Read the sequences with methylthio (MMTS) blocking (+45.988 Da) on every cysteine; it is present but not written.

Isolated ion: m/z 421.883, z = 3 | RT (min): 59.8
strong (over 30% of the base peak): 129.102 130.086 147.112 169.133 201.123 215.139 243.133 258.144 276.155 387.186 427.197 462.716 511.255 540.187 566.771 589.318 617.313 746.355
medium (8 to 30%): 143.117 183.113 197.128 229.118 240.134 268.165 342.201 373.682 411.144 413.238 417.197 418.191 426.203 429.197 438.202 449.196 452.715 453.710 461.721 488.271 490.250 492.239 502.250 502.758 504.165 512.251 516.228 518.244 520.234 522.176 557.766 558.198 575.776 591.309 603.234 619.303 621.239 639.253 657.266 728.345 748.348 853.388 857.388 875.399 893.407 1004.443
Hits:
1. LEVAPVVEEEK plus a sodium ion in place of a proton (+21.982 Da), site not determined (high)
Precursor neutral mass: 1262.627 Da
Peak annotations:
- 129.102: y1-18
- 130.086: y1-17
- 147.112: y1
- 169.133: int PV-28
- 197.128: int PV
- 201.123: int EV-28
- 215.139: a2
- 229.118: int EV
- 243.133: b2
- 258.144: y2-18
- 268.165: int VAP
- 276.155: y2
- 342.201: b3
- 387.186: y3-18
- 413.238: b4
- 511.255: y9^2+
- 566.771: y10-18^2+

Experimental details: Taxon: Marchantia polymorpha. Proteins were proteolysed with trypsin. Acquisition: HCD on Orbitrap Exploris 480.